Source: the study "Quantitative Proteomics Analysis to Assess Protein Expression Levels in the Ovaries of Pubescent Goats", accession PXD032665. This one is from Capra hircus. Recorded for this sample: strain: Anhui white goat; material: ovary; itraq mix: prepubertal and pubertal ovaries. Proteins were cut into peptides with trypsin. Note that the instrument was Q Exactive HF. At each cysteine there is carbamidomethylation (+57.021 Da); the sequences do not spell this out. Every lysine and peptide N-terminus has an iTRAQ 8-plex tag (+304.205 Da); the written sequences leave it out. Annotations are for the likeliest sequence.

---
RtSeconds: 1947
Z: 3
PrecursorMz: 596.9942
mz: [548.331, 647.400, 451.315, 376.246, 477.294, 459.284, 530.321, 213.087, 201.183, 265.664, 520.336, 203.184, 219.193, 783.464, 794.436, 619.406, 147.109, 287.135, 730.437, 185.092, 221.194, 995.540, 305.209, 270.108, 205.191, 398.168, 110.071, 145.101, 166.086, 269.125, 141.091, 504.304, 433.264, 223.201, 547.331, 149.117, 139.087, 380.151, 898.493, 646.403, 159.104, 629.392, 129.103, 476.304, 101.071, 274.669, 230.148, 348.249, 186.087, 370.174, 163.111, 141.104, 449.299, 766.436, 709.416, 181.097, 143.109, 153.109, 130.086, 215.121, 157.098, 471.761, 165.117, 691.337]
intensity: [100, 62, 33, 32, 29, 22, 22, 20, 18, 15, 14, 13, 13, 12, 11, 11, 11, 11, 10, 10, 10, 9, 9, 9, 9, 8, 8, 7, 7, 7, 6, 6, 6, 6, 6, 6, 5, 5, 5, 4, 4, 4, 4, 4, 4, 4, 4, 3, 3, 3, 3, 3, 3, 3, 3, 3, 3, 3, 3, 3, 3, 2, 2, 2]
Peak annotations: 451.315 (y1), 783.464 (y4), 898.493 (y5), 995.540 (y6), 376.246 (b1), 477.294 (b2), 548.331 (b3), 647.400 (b4), 794.436 (b5), 709.416 (y3-NH3), 766.436 (y4-NH3), 459.284 (b2-H2O), 530.321 (b3-H2O), 629.392 (b4-H2O), 730.437 (b5-CH4SO), 348.249 (a1), 449.299 (a2), 520.336 (a3), 619.406 (a4), 185.092 (int(PD-CO)), 186.087 (int(GQ)), 213.087 (int(PD)), 270.108 (int(PDG)), 398.168 (int(PDGQ)), 101.071 (immonium Q), 305.209 (cleaved tag)
Candidate peptides:
#1 ATAVM[+15.9949]PDGQFK (confidence 99%)
Mods: oxidation on M5 | Chemical formula: C65[13C]14H129N19[15N]2O23S | Explained intensity: 66% | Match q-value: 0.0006 | Order not shown by the fragments: G8-F10